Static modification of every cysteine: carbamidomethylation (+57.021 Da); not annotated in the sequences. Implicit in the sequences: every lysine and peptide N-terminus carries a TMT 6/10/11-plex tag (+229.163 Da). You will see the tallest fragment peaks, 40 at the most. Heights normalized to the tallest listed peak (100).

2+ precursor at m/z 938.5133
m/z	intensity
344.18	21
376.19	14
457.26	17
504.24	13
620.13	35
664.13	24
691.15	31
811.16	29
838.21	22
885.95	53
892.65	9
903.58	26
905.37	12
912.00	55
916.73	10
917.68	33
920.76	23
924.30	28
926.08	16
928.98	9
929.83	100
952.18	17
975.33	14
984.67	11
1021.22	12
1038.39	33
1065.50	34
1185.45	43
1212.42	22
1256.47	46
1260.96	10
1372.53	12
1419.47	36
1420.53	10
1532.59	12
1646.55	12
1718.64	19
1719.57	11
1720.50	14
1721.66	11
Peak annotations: b1 at 344.18 | y1 at 376.19 | b2 at 457.26 | y2 at 504.24 | b3 at 620.13 | y3 at 664.13 | b4 at 691.15 | y4 at 811.16 | b5 at 838.21 | y5 at 924.30 | b6 at 952.18 | y6 at 1038.39 | b7 at 1065.50 | y7 at 1185.45 | b8 at 1212.42 | y8 at 1256.47 | b9 at 1372.53 | y9 at 1419.47 | y9 iso1 at 1420.53 | y10 at 1532.59
Proposed peptide: NLYAFNLFCQK
Confidence in the match: 99%
Next best: none
Formula: C82[13C]8H136N18[15N]2O21S; Calculated monoisotopic mass: 1875.0119 Da; Cleavages seen: 10 of 10; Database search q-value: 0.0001; Neutral mass: 1875.012 Da

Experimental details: Material from Mus musculus was analysed. For digestion, trypsin was used. How were the ions fragmented? By CID. Low-resolution MS/MS; allow 0.5 m/z on fragment masses.